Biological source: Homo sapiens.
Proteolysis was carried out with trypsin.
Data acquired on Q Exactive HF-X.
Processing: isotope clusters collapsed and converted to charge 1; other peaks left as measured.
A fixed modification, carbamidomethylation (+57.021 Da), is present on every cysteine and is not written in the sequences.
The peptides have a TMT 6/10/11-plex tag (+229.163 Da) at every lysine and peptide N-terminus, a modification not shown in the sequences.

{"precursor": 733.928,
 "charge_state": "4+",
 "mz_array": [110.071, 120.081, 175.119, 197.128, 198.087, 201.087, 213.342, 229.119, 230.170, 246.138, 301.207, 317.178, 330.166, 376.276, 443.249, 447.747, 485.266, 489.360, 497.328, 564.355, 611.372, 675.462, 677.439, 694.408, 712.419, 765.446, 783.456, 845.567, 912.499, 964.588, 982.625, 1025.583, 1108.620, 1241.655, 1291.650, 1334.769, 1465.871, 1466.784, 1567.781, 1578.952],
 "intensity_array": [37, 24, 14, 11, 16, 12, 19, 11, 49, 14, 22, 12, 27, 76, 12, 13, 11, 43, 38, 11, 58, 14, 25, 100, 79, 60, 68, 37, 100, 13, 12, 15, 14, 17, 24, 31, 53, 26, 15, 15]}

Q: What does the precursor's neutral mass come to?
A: Taking the proton mass 1.00728 off the m/z and then multiplying by 4 gives 2931.683 Da.

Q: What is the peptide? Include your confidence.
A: APVNTAELTDLLIQQNHIGSVIK [almost certain]

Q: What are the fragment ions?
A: 376.276 (y1), 489.360 (y2), 675.462 (y4), 845.567 (y6), 982.625 (y7), 1465.871 (y11), 1578.952 (y12), 301.207 (b1), 497.328 (b3), 611.372 (b4), 712.419 (b5), 783.456 (b6), 912.499 (b7), 1025.583 (b8), 1241.655 (b10), 1334.769 (y10-H2O), 694.408 (b5-H2O), 765.446 (b6-H2O), 1108.620 (b9-H2O), 197.128 (int PV), 201.087 (int AE), 229.119 (int DL), 330.166 (int LTD), 443.249 (int LTDL), 110.071 (immonium H), 230.170 (tag ion)

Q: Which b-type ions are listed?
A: b1, b3, b4, b5, b6, b7, b8 and b10.

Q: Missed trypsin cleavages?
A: Missed cleavages: none.

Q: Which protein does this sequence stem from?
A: BRCA2 and CDKN1A-interacting protein (BCCIP, Q9P287), residues 85 to 107.